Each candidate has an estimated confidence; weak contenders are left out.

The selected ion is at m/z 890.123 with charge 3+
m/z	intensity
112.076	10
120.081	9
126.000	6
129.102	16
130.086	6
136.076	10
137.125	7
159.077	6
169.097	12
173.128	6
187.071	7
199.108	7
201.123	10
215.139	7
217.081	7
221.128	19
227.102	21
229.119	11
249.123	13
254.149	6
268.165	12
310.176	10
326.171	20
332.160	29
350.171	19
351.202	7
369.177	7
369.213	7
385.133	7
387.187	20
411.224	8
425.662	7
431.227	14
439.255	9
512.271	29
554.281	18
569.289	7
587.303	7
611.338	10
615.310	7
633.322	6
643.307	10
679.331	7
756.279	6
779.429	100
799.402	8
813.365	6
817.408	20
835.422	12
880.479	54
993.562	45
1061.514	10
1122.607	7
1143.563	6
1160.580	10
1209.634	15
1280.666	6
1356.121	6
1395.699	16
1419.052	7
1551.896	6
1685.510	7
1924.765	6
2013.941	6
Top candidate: TFTVTEK[Formyl]PEVIDASELTPAVTTYK (prob. 90%)
Monoisotopic mass: 2667.3531 Da
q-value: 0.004
Protein: Immunoglobulin G-binding protein G (spg, P06654)
Protein positions: 277-300
Species: Streptococcus sp.
Residues the ladder does not order: T1-F2, V4-E6, P8-E9, P18-A19, Y23-K24
Peak assignments: 779.429 is y7, 880.479 is y8, 993.562 is y9, 512.271 is y4, 332.160 is b3-H2O, 227.102 is PE internal, 817.408 is b7-H2O, 387.187 is TEK[Formyl] internal, 326.171 is PEV internal, 221.128 is a2, 350.171 is b3, 554.281 is PEVID internal, 129.102 is y1-H2O, 1395.699 is y13, 1209.634 is y11, 431.227 is b4-H2O, 249.123 is b2, 169.097 is PA internal, 268.165 is PAV internal, 835.422 is b7, 229.119 is EV internal, 310.176 is y2, 1160.580 is b10, 1061.514 is b9, 136.076 is immonium Y, 201.123 is TV internal, 611.338 is y5, 439.255 is PEVI internal, 120.081 is immonium F, 411.224 is y3, 215.139 is LT internal, 369.177 is TEK[Formyl]-H2O internal, 187.071 is DA internal, 217.081 is SE internal, 199.108 is TP internal, 369.213 is TPAV internal, 1122.607 is y10, 679.331 is b6, 1143.563 is b10-NH3, 1280.666 is y12, 633.322 is PAVTTY internal, 254.149 is K[Formyl]P internal, 159.077 is AS internal, 173.128 is TV-CO internal, 130.086 is y1-NH3

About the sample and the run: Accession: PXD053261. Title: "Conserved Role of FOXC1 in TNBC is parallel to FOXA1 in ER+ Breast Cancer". Organism of origin: Homo sapiens. RIME pull-down of endogenous FOXC1 interactors in two triple-negative breast cancer cell lines (BT-549 and Hs578t), compared with matched IgG negative controls, to identify FOXC1 cofactors. Two biological replicates per antibody and cell line. Sample details: strain: BT-549; material: cells (chromatin lysate); health: triple-negative breast cancer; medium: RPMI 1640 with 10% FBS; treatment: anti-FOXC1 pull-down; extract: RIME immunoprecipitation, on-bead tryptic digest. Protease for the digest: trypsin. Run on Q Exactive HF, fragmented with HCD.